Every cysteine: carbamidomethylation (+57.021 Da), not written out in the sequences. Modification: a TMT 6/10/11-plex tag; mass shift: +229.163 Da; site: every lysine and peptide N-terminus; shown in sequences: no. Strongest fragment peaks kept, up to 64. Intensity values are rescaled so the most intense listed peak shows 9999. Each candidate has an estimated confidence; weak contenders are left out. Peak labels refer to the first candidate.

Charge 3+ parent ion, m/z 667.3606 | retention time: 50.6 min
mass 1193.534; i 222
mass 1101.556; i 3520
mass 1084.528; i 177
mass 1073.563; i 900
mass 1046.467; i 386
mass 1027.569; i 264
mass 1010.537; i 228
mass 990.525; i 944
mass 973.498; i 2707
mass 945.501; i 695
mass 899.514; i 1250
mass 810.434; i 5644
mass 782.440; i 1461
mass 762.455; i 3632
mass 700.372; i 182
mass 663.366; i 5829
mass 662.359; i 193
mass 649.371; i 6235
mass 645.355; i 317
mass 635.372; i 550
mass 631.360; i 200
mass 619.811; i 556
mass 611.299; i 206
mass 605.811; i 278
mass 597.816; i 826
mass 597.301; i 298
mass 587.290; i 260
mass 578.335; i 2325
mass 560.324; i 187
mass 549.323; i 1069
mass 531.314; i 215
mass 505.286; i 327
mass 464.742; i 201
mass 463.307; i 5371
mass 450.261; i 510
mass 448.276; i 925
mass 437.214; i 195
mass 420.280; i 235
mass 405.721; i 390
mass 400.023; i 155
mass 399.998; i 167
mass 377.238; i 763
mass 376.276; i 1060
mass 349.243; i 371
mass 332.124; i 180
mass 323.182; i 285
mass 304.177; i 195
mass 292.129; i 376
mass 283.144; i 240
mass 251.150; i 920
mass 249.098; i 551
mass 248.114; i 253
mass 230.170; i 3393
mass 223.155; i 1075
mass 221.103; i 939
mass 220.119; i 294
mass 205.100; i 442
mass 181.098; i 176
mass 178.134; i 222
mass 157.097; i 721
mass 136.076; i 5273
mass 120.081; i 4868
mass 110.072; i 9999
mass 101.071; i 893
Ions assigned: y1 +K at 376.28 | y2 +S at 463.31 | y3 +D at 578.34 | y4 +A at 649.37 | y5 +L at 762.46 | y6 +H at 899.51 | y6++ at 450.26 | y7 +Q at 1027.57 | b1 +F at 377.24 | b2 +A at 448.28 | b3 +T at 549.32 | b4 +N at 663.37 | b5 +F at 810.43 | b6 +Y at 973.50 | b7 +Q at 1101.56 | b8++ +H at 619.81 | y2-H2O++ at 223.16 | y3-H2O at 560.32 | y4-H2O at 631.36 | y7-NH3 at 1010.54 | y7-H2O++ at 505.29 | b3-H2O at 531.31 | b4-H2O at 645.36 | b7-NH3 at 1084.53 | b8-NH3++ at 611.30 | a1 at 349.24 | a2 at 420.28 | a4 at 635.37 | a5 at 782.44 | a6 at 945.50 | a7 at 1073.56 | int(HL) at 251.15 | int(YQ) at 292.13 | int(HLAD) at 437.21 | imm(Q) at 101.07 | imm(H) at 110.07 | imm(F) at 120.08 | imm(Y) at 136.08 | cleaved tag at 230.17
Sequence: FATNFYQHLADSK
Estimated probability: 0.99
Precursor error: +1.5 ppm | Explained intensity: 89% | Stretches of unproven order: none

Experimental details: The sample was taken from Rattus norvegicus. The peptides come from proteins digested with trypsin. Instrument used: Q Exactive. Fragmentation used: HCD.